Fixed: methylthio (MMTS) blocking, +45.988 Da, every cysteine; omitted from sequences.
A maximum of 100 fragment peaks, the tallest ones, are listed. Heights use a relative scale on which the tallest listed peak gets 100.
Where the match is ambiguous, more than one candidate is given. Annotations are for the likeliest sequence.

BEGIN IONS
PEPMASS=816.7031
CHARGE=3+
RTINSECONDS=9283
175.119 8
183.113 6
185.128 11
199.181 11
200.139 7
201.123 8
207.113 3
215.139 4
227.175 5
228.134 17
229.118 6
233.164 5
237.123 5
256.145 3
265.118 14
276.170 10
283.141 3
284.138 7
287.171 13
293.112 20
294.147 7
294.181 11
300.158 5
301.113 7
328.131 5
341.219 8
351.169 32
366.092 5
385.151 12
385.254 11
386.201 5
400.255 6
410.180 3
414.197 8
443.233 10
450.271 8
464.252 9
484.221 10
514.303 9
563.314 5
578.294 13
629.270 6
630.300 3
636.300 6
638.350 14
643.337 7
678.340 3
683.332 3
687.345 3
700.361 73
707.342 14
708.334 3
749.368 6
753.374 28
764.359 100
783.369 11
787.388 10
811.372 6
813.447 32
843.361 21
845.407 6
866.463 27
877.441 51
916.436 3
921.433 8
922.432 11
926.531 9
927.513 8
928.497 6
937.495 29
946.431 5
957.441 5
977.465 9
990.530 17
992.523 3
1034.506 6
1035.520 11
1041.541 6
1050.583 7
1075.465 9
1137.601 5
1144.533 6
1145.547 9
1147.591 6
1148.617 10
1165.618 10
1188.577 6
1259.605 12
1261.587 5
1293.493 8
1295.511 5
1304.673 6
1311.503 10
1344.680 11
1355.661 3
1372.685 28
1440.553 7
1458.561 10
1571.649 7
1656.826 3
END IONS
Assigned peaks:
y2 294.147
y3 351.169
y4 464.252
y5 578.294
y6 707.342
y7 764.359
y8 877.441
y9 990.530
y10 1137.601
b2 276.170
b6 783.369
b7 946.431
b8 1075.465
b10 1311.503
b11 1458.561
b12 1571.649
y3-CH4SO 287.171
y4-CH4SO 400.255
y6-CH4SO 643.337
y7-CH4SO 700.361
y8-CH4SO 813.447
y9-CH4SO 926.531
b10-H2O 1293.493
b11-H2O 1440.553
int(GEN) 301.113
int(LGEN) 414.197
Proposed sequence: FKNTYEYECSFLLGENIGM(ox)K
Reliability: confident, 99%
Molecular formula: C109H162N24O34S3
Calculated monoisotopic mass: 2447.0847 Da
Mass error: +1.1 ppm
Intensity explained: 44%
Observed mass: 2447.087 Da

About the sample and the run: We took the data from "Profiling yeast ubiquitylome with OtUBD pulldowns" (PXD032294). Taxon: Saccharomyces cerevisiae. Sample details: material: whole cell lysate, affinity pulldown eluate; medium: YPD; time: mid-exponential phase. Digestion enzyme: trypsin. Data acquired on Q Exactive.